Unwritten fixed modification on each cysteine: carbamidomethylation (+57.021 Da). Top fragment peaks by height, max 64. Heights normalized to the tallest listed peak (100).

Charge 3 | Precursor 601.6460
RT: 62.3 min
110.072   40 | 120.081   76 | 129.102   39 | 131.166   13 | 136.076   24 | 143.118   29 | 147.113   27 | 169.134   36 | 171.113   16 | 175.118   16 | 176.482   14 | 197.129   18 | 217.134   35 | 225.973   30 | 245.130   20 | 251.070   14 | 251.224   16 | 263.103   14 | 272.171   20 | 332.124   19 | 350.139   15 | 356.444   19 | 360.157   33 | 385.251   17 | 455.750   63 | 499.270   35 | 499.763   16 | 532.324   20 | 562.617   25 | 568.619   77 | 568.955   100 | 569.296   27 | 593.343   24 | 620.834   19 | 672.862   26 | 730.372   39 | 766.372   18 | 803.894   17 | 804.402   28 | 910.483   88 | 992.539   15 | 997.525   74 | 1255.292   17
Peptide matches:
1. VPFDSFLSPSGHFLPR, probability 0.99
Mods: none
Formula: C86H123N21O22
Calculated mass: 1801.9152 Da
Precursor error: +0.6 ppm
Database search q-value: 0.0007
Termini: one end was not made by the enzyme
Peak identities: 110.072 = Imm-H, 120.081 = Imm-F, 169.134 = a2, 175.118 = y1, 197.129 = b2, 217.134 = int(PF-CO), 245.130 = int(PF), 263.103 = int(FD), 272.171 = y2, 360.157 = int(PFD), 385.251 = y3, 455.750 = y8++, 499.270 = y9++, 532.324 = y4, 568.619 = y15+++, 568.955 = y15+++ M+1, 620.834 = y11-NH3++, 672.862 = y12++, 730.372 = y13++, 766.372 = b14++, 803.894 = y14++, 804.402 = y14++ M+1, 910.483 = y8, 997.525 = y9

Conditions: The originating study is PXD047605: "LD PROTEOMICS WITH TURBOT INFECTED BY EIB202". The sample is from Scophthalmus maximus. The sample: material: liver lipid droplets; time: 48 hours post-injection; treatment: PBS injection (control). Digest: trypsin. For these measurements the instrument was Q Exactive HF and fragmentation was done by HCD.